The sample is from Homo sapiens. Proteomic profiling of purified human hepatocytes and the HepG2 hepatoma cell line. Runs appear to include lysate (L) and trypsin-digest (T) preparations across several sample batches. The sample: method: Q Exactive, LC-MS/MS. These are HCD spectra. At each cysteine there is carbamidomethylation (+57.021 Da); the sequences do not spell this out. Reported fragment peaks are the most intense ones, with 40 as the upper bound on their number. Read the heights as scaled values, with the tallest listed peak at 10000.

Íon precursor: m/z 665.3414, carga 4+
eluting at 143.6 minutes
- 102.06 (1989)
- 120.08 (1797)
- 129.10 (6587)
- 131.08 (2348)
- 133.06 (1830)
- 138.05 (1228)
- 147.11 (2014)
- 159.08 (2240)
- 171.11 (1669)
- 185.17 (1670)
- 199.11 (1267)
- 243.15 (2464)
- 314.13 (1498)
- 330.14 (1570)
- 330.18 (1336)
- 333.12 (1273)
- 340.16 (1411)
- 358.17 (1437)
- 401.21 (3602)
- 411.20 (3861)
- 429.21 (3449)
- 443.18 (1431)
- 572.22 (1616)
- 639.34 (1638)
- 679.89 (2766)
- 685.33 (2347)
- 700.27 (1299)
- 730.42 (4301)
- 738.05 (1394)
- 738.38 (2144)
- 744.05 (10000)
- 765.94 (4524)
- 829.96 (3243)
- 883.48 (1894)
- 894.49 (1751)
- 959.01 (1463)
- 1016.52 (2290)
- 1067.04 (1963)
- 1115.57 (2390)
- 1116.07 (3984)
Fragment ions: y1 +K at 147.11, y12 2+ at 679.89, y13 2+ +T at 730.42, y14 2+ +A at 765.94, y15 2+ +Q at 829.96, y16 2+ +E at 894.49, y17 2+ +E at 959.01, y18 2+ +D at 1016.52, y19 2+ +T at 1067.04, y20 2+ +P at 1115.57, y20 3+ at 744.05, b2 +AS at 159.08, b5 +GGG at 330.14, b6 +V at 429.21, y1-H2O at 129.10, b6-H2O at 411.20, a2 at 131.08, a6 at 401.21, GL internal at 171.11, PT internal at 199.11, PTD internal at 314.13, QATG internal at 358.17, PTDE internal at 443.18, PTDEE internal at 572.22, PTDEEQ internal at 700.27, imm(E) at 102.06, y20 2+ isotope at 1116.07
Matches:
* ASGGGVPTDEEQATGLEREIMLAAKK - 0.90
Chemical formula: C111H188N32O41S
Calculated mass: 2657.3330 Da
Precursor mass error: +1.3 ppm
Backbone bonds with an ion: 12 of 25
Protein match: Cytochrome c oxidase subunit 5B, mitochondrial (COX5B, P10606)
Species: Homo sapiens
Neutral mass: 2657.336 Da